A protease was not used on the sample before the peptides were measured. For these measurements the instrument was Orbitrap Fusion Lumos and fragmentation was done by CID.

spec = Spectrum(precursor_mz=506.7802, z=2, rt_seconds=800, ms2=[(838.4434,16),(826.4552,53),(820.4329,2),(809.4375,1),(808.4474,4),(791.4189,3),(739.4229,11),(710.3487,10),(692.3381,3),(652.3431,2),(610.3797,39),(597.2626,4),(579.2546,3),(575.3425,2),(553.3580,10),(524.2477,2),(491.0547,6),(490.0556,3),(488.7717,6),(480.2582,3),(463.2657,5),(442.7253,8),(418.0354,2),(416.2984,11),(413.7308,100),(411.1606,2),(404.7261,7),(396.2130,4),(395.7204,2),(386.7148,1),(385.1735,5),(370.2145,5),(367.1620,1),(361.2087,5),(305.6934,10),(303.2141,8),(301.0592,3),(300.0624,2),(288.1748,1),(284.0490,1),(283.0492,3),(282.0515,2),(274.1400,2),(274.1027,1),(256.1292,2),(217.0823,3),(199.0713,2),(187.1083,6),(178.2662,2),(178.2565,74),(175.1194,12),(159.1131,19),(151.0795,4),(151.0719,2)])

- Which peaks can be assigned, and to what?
  159.1131 → a2
175.1194 → y1
187.1083 → b2
199.0713 → int SE-H2O
217.0823 → int SE
256.1292 → b3-H2O
274.1027 → int SEG
274.1400 → b3
303.2141 → y2
305.6934 → y5(2+)
361.2087 → y6-H2O(2+)
370.2145 → y6(2+)
385.1735 → b4-H2O
404.7261 → y7-H2O(2+)
411.1606 → int SEGH
413.7308 → y7(2+)
416.2984 → y3
463.2657 → y8(2+)
553.3580 → y4
579.2546 → b6-H2O
597.2626 → b6
610.3797 → y5
692.3381 → b7-H2O
710.3487 → b7
739.4229 → y6
808.4474 → y7-H2O
820.4329 → b8-H2O
826.4552 → y7
838.4434 → b8

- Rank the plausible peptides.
  SVSEGHLKR
Reliability: 0.99